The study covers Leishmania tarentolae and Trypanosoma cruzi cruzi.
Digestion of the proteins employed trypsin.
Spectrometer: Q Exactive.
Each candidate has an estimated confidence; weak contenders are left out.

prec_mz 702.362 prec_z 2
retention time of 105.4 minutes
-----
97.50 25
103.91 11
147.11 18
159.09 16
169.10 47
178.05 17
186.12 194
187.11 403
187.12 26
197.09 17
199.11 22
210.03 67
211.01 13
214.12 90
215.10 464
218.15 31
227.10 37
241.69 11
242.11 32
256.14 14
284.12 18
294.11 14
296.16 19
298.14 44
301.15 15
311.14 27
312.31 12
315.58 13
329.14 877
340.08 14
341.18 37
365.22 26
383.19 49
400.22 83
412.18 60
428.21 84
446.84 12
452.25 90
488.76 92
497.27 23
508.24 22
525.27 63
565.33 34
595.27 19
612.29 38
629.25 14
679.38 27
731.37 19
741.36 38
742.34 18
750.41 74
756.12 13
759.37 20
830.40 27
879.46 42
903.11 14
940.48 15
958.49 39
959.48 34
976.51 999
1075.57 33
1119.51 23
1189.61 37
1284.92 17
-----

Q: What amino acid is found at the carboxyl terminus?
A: Lysine (K).

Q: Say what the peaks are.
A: 976.51 (y9); 329.14 (b3); 215.10 (b2); 187.11 (a2); 186.12 (int(VN-CO)); 488.76 (y9^2+); 214.12 (int(VN)); 452.25 (y4); 428.21 (b4); 400.22 (a4); 750.41 (y7); 525.27 (b5); 412.18 (int(PEAN)); 298.14 (int(PEA)); 879.46 (y8); 958.49 (y9-H2O); 612.29 (int(PEANLS)); 227.10 (int(PE)); 1189.61 (y11); 959.48 (y9-NH3); 565.33 (y5); 1075.57 (y10); 218.15 (y2); 679.38 (y6); 311.14 (b3-H2O); 365.22 (y3); 187.12 (int(VN-CO) iso1); 199.11 (int(PE-CO)); 508.24 (b5-NH3); 147.11 (y1); 197.09 (b2-H2O); 301.15 (a3)

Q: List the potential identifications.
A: DVNVPEANLSFAK
Estimated confidence: secure

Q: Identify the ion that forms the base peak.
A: For m/z 976.51, the assignment is y9: the last 9 residues (PEANLSFAK), charge 1+.

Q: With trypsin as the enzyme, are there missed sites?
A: It has none.

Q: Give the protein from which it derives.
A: Uncharacterized protein (C3747_24g327, A0A2V2X812, Trypanosoma cruzi), residues 200 to 212 (other genes whose proteins hold it: 3).